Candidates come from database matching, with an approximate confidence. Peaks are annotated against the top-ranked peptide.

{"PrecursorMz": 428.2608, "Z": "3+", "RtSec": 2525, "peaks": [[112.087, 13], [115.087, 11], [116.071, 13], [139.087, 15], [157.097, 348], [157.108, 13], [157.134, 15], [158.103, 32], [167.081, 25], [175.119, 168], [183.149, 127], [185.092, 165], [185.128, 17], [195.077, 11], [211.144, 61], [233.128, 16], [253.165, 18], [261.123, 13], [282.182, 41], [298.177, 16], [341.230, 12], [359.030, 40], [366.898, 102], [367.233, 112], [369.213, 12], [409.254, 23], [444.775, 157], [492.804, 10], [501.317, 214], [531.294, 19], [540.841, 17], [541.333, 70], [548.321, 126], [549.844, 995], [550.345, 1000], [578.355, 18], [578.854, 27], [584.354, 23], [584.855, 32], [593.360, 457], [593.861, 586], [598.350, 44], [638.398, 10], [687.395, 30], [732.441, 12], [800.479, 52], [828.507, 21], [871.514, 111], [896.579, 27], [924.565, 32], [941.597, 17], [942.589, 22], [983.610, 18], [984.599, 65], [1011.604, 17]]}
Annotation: Imm-R-NH3 = 112.087, a2 = 157.097, y1-H2O = 157.108, LA-CO internal = 157.134, a2 iso1 = 158.103, b2-H2O = 167.081, y1 = 175.119, PL-CO internal = 183.149, b2 = 185.092, LA internal = 185.128, PL internal = 211.144, PY-CO internal = 233.128, PY internal = 261.123, PLA internal = 282.182, SPL internal = 298.177, ALR internal = 341.230, y9 3+ = 366.898, y9 3+ iso1 = 367.233, SPLA internal = 369.213, y6 2+ = 409.254, y7 2+ = 444.775, y8-NH3 2+ = 492.804, y8 2+ = 501.317, y4-NH3 = 531.294, y9-NH3 2+ = 541.333, y4 = 548.321, y9 2+ = 549.844, y9 2+ iso1 = 550.345, y10-H2O 2+ = 584.354, y10-H2O 2+ iso1 = 584.855, y10 2+ = 593.360, y10 2+ iso1 = 593.861, y5-NH3 = 687.395, y6-NH3 = 800.479, y7-NH3 = 871.514, y8-NH3 = 984.599
First choice: PSPLALRPYLR
Match probability: 99%
Modified residues: none
Molecular formula: C60H99N17O14
Calculated mass: 1281.7557 Da
Bonds covered: 7 of 10
Protein match: Proto-oncogene serine/threonine-protein kinase mos (MOS, P00540)
Protein's organism: Homo sapiens
Precursor neutral mass: 1281.761 Da
Residues the ladder does not order: L6-R7, P8-L10

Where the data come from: Organism(s): Homo sapiens. Protease used: trypsin. Precursors were fragmented using HCD.